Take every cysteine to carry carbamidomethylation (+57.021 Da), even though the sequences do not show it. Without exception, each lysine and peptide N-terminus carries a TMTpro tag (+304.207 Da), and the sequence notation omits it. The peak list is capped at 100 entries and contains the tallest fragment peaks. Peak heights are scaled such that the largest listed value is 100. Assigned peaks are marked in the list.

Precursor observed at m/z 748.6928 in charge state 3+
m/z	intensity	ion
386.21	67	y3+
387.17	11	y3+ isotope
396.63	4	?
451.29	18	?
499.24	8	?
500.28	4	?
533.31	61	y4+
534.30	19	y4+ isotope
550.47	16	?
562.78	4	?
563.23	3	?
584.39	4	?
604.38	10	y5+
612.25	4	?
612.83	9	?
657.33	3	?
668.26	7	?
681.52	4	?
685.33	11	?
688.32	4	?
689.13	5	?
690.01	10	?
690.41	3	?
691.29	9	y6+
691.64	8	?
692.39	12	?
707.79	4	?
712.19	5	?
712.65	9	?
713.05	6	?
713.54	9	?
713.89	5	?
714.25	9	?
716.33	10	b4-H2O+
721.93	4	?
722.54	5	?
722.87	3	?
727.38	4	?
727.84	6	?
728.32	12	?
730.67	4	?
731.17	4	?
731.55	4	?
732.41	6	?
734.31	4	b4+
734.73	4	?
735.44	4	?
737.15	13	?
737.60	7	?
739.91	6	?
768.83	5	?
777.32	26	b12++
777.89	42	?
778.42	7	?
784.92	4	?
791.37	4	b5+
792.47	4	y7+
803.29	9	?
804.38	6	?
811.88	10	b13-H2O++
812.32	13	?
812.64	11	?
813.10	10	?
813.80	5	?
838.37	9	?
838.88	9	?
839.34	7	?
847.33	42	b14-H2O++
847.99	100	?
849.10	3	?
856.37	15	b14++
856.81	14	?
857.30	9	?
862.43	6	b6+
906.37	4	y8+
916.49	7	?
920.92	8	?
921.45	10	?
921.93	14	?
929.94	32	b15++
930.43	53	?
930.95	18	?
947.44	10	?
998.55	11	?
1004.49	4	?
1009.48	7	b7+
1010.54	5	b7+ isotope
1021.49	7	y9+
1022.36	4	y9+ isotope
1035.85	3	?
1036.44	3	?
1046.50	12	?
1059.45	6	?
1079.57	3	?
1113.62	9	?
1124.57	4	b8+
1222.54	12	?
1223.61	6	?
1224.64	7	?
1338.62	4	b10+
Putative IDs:
1. N(+0.98)GAWGAFDVDNTSAFPNR 0.98
Calculated monoisotopic mass: 2243.0568 Da; Explained intensity: 33%; Cleavages seen: 12 of 17; Source protein: Squalene--hopene cyclase (KY5_7137, A0A291QL30); Protein positions: 441-458; Observed mass: 2243.057 Da; Order not fixed by the main ion series: N1-W4, P16-R18

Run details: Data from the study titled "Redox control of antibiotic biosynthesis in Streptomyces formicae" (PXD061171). The specimen is from Streptomyces formicae. Sample conditions: material: whole-cell biomass; medium: SFM agar; time: 5 days growth. The digestion used trypsin. Fragmentation was carried out by CID, with Orbitrap Eclipse as the instrument. Fragment tolerance: 0.5 m/z.